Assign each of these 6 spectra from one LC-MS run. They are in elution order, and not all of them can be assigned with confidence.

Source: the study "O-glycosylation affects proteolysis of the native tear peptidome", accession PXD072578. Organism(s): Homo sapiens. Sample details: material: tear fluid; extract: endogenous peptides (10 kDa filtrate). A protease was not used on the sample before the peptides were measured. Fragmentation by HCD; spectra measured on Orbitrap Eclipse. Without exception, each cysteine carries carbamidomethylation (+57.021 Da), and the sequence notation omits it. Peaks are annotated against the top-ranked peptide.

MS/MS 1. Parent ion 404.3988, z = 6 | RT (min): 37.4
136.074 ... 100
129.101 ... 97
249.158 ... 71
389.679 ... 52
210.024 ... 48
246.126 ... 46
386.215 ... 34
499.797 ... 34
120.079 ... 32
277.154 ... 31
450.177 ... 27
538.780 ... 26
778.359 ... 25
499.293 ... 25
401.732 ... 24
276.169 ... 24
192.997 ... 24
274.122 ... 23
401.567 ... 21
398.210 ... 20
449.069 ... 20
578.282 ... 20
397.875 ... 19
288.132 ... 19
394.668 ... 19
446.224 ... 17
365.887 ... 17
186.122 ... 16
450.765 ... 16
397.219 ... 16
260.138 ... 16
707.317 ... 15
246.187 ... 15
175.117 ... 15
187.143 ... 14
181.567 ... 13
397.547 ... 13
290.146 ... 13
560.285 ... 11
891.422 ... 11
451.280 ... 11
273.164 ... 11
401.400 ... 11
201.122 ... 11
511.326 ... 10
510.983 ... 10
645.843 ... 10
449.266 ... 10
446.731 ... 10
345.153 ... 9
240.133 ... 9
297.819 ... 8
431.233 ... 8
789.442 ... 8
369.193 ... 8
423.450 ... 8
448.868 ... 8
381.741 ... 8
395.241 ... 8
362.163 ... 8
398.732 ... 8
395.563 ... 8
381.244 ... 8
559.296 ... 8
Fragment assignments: 175.117 y1 +R, 290.146 y2 +D, 450.177 y3 +C, 578.282 y4 +K, 707.317 y5 +E, 778.359 y6 +A, 389.679 y6(2+), 891.422 y7 +I, 446.224 y7(2+), 297.819 y7(3+), 538.780 y9(2+) +GK, 397.219 y10(3+) +L, 645.843 y11(2+) +T, 395.241 b6(2+), 510.983 b13(3+), 345.153 y5-H2O(2+), 559.296 b4-H2O, 560.285 b4-NH3, 401.400 precursor-H2O(6+), 401.567 precursor-NH3(6+), 136.074 Imm-Y, 401.732 precursor-NH3(6+) 13C
Sequence: YEKRVLITKTLGKIAEKCDR
Estimated confidence: very strong
Calculated monoisotopic mass: 2420.3573 Da | Explained intensity: 35% | Protein: Secretoglobin family 1D member 1 (SCGB1D1, O95968)

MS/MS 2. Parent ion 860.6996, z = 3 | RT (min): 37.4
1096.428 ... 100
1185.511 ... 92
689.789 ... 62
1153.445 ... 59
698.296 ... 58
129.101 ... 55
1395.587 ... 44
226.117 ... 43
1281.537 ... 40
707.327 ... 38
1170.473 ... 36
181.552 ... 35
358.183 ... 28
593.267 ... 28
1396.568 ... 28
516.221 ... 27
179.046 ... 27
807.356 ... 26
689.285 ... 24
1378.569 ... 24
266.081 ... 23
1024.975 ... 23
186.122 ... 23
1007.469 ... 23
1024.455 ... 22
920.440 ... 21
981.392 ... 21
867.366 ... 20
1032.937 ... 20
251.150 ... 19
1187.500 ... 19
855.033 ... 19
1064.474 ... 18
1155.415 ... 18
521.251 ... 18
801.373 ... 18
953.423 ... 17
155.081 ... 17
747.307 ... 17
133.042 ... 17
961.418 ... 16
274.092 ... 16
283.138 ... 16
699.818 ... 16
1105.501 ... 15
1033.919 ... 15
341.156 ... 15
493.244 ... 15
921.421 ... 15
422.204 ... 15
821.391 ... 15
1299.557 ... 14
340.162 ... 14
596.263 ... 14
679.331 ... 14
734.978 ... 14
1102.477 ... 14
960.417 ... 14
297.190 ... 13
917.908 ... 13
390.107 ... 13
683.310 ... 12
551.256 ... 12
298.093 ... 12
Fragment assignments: 1281.537 y10, 1395.587 y11 +N, 698.296 y11(2+), 807.356 y20(3+), 298.093 b2 +CH, 1185.511 b10, 1299.557 b11 +N, 1396.568 b12 +P, 689.285 y11-H2O(2+), 1007.469 b9-H2O, 1378.569 b12-H2O, 689.789 b12-H2O(2+), 133.042 a1, 855.033 precursor-NH3(3+)
Sequence: CHAGGRERTCNPVYEKYCADH
Estimated confidence: weak

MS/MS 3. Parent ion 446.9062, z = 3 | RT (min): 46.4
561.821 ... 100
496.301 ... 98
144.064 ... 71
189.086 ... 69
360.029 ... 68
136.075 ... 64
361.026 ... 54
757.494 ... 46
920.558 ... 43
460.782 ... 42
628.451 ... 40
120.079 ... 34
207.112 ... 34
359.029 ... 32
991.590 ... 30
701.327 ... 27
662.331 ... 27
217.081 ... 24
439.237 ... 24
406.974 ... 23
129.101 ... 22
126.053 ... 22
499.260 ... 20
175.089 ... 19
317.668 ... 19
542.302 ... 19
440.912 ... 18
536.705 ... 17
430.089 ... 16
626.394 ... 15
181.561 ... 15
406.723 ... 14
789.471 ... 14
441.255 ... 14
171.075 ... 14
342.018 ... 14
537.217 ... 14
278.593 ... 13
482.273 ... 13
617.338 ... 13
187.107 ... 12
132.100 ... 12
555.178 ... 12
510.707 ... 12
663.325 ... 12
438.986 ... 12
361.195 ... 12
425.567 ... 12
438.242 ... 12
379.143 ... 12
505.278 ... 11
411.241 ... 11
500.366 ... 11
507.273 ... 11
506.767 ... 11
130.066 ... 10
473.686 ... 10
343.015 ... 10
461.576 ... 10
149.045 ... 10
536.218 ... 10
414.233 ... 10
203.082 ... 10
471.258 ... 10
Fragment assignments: 132.100 y1 +I, 628.451 y5, 757.494 y6 +E, 920.558 y7 +Y, 460.782 y7(2+), 991.590 y8 +A, 496.301 y8(2+), 561.821 y9(2+) +M, 217.081 b2 +DT, 189.086 a2, 136.075 Imm-Y
Sequence: DTMAYEKRVLI
Estimated confidence: very strong
Calculated monoisotopic mass: 1337.7013 Da | Explained intensity: 37% | Protein: Secretoglobin family 1D member 1 (SCGB1D1, O95968)

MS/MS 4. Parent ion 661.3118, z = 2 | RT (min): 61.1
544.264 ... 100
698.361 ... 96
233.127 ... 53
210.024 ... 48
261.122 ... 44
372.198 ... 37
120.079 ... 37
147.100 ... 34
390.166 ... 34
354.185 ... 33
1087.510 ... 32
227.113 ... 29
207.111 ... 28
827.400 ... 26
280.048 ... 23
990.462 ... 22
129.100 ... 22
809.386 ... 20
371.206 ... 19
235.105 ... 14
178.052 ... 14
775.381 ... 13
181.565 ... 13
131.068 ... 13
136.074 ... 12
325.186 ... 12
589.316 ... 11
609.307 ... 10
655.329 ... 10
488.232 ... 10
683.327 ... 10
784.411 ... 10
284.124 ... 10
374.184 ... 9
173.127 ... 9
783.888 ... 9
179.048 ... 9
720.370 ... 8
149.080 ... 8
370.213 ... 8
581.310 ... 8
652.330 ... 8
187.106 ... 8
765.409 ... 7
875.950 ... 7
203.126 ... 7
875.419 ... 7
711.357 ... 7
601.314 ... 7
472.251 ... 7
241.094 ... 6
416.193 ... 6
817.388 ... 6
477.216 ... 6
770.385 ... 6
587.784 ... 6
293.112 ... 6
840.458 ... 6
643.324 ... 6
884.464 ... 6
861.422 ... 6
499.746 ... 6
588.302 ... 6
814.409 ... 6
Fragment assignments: 227.113 y2 +HA, 374.184 y3 +F, 488.232 y4 +N, 601.314 y5 +L, 698.361 y6 +P, 827.400 y7 +E, 990.462 y8 +Y, 1087.510 y9 +P, 544.264 y9(2+), 587.784 y10(2+) +S, 235.105 b2 +FS, 809.386 y7-H2O, 477.216 b4-H2O, 207.111 a2, 233.127 PY-CO internal, 261.122 PY internal, 293.112 YE internal, 325.186 PLN internal, 390.166 PYE internal, 120.079 Imm-F, 136.074 Imm-Y
Sequence: FSPYEPLNFHA
Estimated confidence: very strong
Calculated monoisotopic mass: 1320.6139 Da | Explained intensity: 54% | Protein: Clusterin (CLU, P10909)

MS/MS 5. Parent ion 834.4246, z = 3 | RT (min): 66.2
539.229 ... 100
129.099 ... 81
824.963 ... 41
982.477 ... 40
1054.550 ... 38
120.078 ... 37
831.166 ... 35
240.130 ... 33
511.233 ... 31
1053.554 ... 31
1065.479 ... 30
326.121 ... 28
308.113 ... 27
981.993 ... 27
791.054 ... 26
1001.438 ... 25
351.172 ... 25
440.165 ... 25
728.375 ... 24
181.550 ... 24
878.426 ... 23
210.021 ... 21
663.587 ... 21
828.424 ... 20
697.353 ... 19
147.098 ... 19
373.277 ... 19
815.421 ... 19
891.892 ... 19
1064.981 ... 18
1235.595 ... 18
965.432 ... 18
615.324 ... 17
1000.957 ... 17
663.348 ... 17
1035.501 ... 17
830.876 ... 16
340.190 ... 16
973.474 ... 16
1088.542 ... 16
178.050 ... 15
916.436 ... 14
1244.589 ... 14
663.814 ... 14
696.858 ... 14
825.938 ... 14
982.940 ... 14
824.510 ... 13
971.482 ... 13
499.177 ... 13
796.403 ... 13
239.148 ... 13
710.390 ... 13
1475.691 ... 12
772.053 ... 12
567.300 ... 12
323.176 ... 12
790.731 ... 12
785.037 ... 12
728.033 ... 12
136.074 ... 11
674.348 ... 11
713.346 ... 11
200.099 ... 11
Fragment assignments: 373.277 y3 +KLL, 1235.595 y11, 981.993 y18(2+), 1088.542 y21(2+) +GGV, 326.121 b3 +GMH, 440.165 b5 +GG, 539.229 b6 +V, 878.426 b10, 891.892 b18(2+), 965.432 b19(2+) +F, 1000.957 b20(2+) +A, 1064.981 b21(2+) +Q, 973.474 y18-NH3(2+), 308.113 b3-H2O, 828.424 precursor-H2O(3+), 340.190 PGGK internal, 351.172 HGGV internal, 120.078 Imm-F, 1065.479 b21(2+) 13C
Sequence: GMHGGVPGGKQFIENGSEFAQKLL
Estimated confidence: strong
Calculated monoisotopic mass: 2500.2533 Da | Explained intensity: 36% | Protein: Extracellular glycoprotein lacritin (LACRT, Q9GZZ8)

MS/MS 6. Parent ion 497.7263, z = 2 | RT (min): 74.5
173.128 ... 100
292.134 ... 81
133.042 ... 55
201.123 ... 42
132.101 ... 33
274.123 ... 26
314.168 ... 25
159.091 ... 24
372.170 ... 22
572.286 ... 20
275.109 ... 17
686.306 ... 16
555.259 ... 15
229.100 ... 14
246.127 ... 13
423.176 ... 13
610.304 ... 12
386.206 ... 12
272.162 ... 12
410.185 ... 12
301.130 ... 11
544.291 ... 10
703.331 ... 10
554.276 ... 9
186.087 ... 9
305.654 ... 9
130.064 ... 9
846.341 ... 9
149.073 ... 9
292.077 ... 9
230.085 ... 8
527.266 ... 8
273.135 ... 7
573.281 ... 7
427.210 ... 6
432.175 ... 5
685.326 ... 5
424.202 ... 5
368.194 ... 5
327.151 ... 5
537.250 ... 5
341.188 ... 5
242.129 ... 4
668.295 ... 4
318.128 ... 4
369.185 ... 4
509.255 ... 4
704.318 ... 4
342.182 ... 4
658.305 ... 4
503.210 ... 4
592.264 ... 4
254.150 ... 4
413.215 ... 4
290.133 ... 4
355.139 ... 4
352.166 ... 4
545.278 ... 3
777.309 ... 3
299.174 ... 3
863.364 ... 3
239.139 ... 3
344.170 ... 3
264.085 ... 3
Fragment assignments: 132.101 y1 +L, 292.134 y2 +C, 423.176 y3 +M, 201.123 b2 +SL, 272.162 b3 +A, 386.206 b4 +N, 572.286 b5 +W, 703.331 b6 +M, 863.364 b7 +C, 274.123 y2-H2O, 777.309 y6-NH3, 254.150 b3-H2O, 368.194 b4-H2O, 369.185 b4-NH3, 554.276 b5-H2O, 555.259 b5-NH3, 685.326 b6-H2O, 686.306 b6-NH3, 846.341 b7-NH3, 173.128 a2, 544.291 a5, 186.087 AN internal, 273.135 NW-CO internal, 290.133 WM-CO internal, 299.174 LAN internal, 301.130 NW internal, 318.128 WM internal, 372.170 ANW internal, 432.175 NWM internal, 503.210 ANWM internal, 133.042 Imm-C(cam), 159.091 Imm-W
Sequence: SLANWMCL
Estimated confidence: very strong
Calculated monoisotopic mass: 993.4412 Da | Explained intensity: 72% | Protein: Lysozyme C (LYZ, P61626)